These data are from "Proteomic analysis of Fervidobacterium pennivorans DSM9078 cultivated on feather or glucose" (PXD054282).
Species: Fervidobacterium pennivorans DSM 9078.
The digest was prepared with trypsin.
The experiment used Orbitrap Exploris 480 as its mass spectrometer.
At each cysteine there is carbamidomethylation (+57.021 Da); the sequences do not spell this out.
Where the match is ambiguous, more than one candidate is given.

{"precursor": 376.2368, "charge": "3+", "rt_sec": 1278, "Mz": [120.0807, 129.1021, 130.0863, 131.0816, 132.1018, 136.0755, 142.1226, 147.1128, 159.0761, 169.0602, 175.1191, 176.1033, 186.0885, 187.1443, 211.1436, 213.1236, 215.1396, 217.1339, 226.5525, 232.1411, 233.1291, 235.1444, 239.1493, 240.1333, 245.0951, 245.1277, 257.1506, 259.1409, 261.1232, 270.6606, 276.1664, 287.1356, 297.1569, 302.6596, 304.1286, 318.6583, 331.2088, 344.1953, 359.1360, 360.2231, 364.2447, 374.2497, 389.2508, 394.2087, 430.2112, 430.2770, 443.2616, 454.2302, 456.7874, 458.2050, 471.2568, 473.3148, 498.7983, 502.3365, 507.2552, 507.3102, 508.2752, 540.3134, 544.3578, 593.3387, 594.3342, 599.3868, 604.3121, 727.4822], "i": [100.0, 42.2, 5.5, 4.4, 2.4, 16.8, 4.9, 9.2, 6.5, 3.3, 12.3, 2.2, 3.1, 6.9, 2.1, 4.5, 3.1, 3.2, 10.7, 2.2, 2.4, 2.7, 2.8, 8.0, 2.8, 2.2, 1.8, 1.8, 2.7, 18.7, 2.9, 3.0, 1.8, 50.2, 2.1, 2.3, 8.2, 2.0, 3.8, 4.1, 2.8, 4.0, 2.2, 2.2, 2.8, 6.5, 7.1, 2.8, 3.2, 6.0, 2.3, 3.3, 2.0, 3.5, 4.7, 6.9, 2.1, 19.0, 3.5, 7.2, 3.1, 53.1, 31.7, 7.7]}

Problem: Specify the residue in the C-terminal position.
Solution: The residue is arginine (R).

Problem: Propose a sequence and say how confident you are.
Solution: ITGQKPLITR
Probability correct: 99%

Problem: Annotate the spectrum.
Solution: 175.1191 y1 | 187.1443 a2 | 215.1396 b2 | 259.1409 y2-NH3 | 276.1664 y2 | 364.2447 y6^2 | 389.2508 y3 | 456.7874 y8^2 | 498.7983 y9-NH3^2 | 502.3365 y4 | 507.3102 y9^2 | 599.3868 y5 | 727.4822 y6

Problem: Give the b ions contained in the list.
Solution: b2.

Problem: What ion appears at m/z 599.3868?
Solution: That peak, m/z 599.3868, is y5: the last 5 residues (PLITR), charge 1+.

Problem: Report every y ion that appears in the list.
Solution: y1, y2, y3, y4, y5, y6, y8 and y9.

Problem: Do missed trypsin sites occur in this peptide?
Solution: None present.